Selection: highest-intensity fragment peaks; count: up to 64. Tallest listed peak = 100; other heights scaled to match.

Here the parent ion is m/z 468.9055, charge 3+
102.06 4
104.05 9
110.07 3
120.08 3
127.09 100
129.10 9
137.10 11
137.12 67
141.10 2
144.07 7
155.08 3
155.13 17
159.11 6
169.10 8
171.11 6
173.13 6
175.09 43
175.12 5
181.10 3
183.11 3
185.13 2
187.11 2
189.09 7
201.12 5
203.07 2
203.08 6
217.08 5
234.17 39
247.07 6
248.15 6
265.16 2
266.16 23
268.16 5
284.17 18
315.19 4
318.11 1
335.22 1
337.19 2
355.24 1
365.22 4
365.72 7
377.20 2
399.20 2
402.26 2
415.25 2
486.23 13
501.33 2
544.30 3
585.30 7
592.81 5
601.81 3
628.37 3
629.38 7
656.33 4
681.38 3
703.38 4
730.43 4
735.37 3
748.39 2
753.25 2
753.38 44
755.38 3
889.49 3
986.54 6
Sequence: AMDTPK[Label:13C(6)15N(2)]PAVSDEK[Label:13C(6)15N(2)] (near certain)
Formula: C46[13C]12H97N11[15N]4O22S; Calculated mass: 1403.6937 Da; Share of listed intensity explained: 50%; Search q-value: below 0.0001; Taxon: Homo sapiens; Residues the ladder does not order: A1-M2
Peak annotations:
102.06: imm(E)
104.05: imm(M)
137.12: y1-H2O
155.13: y1
175.09: a2
203.08: b2
266.16: y2-H2O
268.16: int. PAV
284.17: y2
318.11: b3
335.22: int. TPK[Label:13C(6)15N(2)]
377.20: y7^2
399.20: y3
402.26: int. PK[Label:13C(6)15N(2)]PA
486.23: y4
501.33: int. PK[Label:13C(6)15N(2)]PAV
544.30: y10^2
585.30: y5
592.81: y11-H2O^2
601.81: y11^2
656.33: y6
735.37: y7-H2O
753.38: y7
889.49: y8
986.54: y9

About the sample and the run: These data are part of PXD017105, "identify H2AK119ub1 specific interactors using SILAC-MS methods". The biological material was derived from Homo sapiens. Sample conditions: strain: HEK293T; material: nuclear extract pull-down; extract: mononucleosome pull-down, in-gel digest; bait: H2AK119ub1 mononucleosome and unmodified H2A mononucleosome mixed. Digestion: trypsin. Mass spectrometer: Q Exactive. Fragmentation method: HCD.